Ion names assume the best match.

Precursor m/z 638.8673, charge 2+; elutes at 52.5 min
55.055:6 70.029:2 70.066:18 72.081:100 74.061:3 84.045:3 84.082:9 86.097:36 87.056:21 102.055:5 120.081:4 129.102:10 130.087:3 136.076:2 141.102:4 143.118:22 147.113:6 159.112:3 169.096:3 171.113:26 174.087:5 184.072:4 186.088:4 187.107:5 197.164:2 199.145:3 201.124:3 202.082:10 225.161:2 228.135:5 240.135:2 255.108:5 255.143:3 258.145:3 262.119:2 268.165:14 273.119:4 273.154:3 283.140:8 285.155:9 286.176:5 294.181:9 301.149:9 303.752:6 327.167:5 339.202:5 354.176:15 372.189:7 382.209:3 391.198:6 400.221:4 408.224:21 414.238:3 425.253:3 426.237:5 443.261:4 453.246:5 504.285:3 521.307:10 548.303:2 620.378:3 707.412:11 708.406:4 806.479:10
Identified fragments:
- 72.081: imm(V)
- 84.082: imm(K-17)
- 86.097: imm(L/I)
- 87.056: imm(N)
- 120.081: imm(F)
- 129.102: y1-18
- 130.087: y1-17
- 143.118: a2
- 147.113: y1
- 159.112: internal SV-28
- 169.096: internal SV-18
- 171.113: b2
- 174.087: internal NS-28
- 184.072: internal NS-18
- 186.088: internal AN
- 187.107: internal SV
- 199.145: internal VV
- 202.082: internal NS
- 228.135: internal IN
- 255.108: internal ANS-18
- 262.119: internal NF
- 268.165: internal SVV-18
- 273.119: internal ANS
- 283.140: internal NSV-18
- 285.155: b3
- 286.176: internal SVV
- 294.181: y2
- 301.149: internal NSV
- 354.176: b4-18
- 372.189: b4
- 391.198: y3-17
- 400.221: internal NSVV
- 408.224: y3
- 414.238: internal SVIN
- 453.246: b5-18
- 504.285: y4-17
- 521.307: y4
- 620.378: y5
- 707.412: y6
- 806.479: y7
Sequence: VANSVVSVINFK [near certain, 99%]
PTMs: none
Chemical formula: C58H97N15O17
Bonds covered: 10 of 11
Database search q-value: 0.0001

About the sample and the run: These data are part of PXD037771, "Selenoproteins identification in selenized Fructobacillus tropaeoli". Taxon: Fructobacillus tropaeoli. Recorded for this sample: strain: CRL 2034; material: cell-free extract; medium: MRSf; time: 24 h growth; extract: size-exclusion chromatography selenium peak fraction, trypsin digest. The digest was prepared with trypsin. Instrument: Q Exactive HF; fragmentation: HCD.